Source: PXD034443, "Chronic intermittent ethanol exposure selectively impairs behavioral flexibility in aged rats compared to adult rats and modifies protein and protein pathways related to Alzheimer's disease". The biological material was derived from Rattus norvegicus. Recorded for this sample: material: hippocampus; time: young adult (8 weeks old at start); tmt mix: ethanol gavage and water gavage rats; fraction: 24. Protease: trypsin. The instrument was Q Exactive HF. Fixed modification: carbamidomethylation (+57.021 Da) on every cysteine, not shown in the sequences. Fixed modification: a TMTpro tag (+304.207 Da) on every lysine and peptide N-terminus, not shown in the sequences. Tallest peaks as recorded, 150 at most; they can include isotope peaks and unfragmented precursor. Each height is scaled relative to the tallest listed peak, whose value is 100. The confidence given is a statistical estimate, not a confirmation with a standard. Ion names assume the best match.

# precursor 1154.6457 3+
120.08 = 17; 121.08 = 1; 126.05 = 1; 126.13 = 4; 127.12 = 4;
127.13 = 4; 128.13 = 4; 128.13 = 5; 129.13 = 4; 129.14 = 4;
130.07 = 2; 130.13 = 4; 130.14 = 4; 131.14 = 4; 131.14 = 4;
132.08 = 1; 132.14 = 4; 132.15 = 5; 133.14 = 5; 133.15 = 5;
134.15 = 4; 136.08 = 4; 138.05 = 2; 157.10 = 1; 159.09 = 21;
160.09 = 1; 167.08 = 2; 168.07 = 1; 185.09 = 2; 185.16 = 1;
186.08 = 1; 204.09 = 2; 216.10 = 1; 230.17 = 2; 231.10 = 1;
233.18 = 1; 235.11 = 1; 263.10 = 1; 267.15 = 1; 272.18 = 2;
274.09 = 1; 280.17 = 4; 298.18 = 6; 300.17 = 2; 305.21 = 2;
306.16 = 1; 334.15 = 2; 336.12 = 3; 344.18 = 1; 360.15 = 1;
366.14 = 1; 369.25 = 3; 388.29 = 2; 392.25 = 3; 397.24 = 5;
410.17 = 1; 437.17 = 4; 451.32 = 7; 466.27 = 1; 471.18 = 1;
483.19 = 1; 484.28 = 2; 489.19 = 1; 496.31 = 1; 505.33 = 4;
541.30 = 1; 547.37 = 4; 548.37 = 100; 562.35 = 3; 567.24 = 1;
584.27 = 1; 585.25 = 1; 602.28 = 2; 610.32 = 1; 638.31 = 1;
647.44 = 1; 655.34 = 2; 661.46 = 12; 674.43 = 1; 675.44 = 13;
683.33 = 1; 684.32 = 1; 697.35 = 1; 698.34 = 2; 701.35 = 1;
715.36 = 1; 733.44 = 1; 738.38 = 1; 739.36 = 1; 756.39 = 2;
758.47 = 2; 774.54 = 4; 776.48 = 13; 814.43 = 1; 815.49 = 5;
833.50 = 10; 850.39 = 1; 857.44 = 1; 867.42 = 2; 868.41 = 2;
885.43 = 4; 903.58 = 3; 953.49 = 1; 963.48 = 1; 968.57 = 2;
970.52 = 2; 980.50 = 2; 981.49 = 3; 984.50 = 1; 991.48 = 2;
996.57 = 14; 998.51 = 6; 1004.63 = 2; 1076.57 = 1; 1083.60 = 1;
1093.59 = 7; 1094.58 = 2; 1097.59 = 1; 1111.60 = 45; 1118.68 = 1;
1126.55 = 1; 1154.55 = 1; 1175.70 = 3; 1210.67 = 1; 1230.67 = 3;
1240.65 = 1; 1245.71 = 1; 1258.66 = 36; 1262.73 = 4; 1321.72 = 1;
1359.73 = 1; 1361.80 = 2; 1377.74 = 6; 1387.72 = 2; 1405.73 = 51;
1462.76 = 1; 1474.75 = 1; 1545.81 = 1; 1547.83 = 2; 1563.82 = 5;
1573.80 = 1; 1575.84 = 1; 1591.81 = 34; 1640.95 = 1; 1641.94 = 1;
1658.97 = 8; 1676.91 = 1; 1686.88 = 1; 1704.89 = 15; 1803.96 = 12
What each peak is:
451.32	y_1 +K
548.37	y_2 +P
661.46	y_3 +I
774.54	y_4 +L
903.58	y_5 +E
1004.63	y_6 +T
1118.68	y_7 +N
1175.70	y_8 +G
1262.73	y_9 +S
1361.80	y_10 +V
1658.97	y_13 +PSL
392.25	b_1 +S
505.33	b_2 +L
562.35	b_3 +G
675.44	b_4 +L
776.48	b_5 +T
833.50	b_6 +G
996.57	b_7 +Y
1111.60	b_8 +D
1258.66	b_9 +F
1405.73	b_10 +F
1591.81	b_11 +W
1704.89	b_12 +I
1803.96	b_13 +V
1245.71	y_9-NH3
1640.95	y_13-H2O
758.47	b_5-H2O
815.49	b_6-H2O
1093.59	b_8-H2O
1240.65	b_9-H2O
1387.72	b_10-H2O
1573.80	b_11-H2O
1686.88	b_12-H2O
647.44	a_4
968.57	a_7
1083.60	a_8
1230.67	a_9
1377.74	a_10
1563.82	a_11
1676.91	a_12
157.10	int PS-CO
167.08	int PS-H2O
185.09	int PS
216.10	int NT
231.10	int TE
235.11	int DF-CO
263.10	int DF
272.18	int WI-CO
280.17	int PSL-H2O
298.18	int PSL
300.17	int WI
306.16	int FW-CO
334.15	int FW
336.12	int GYD
344.18	int TEL
360.15	int SGNT
397.24	int IVPS
410.17	int DFF
437.17	int TGYD
483.19	int GYDF
484.28	int PSLVS
541.30	int PSLVSG
120.08	imm. F
136.08	imm. Y
159.09	imm. W
305.21	cleaved tag
126.13	reporter ion
127.12	reporter ion
127.13	reporter ion
128.13	reporter ion
128.13	reporter ion
129.13	reporter ion
129.14	reporter ion
130.13	reporter ion
130.14	reporter ion
131.14	reporter ion
131.14	reporter ion
132.14	reporter ion
132.15	reporter ion
133.14	reporter ion
133.15	reporter ion
134.15	reporter ion
121.08	imm. F 13C
160.09	imm. W 13C
1641.94	y_13-H2O 13C
Putative peptide: SLGLTGYDFFWIVPSLVSGNTELIPK, very high, 99%
Modifications: only the fixed ones
Molecular formula: C152[13C]14H255N31[15N]4O44
Matched intensity: 87%
Backbone bonds with an ion: 23 of 25
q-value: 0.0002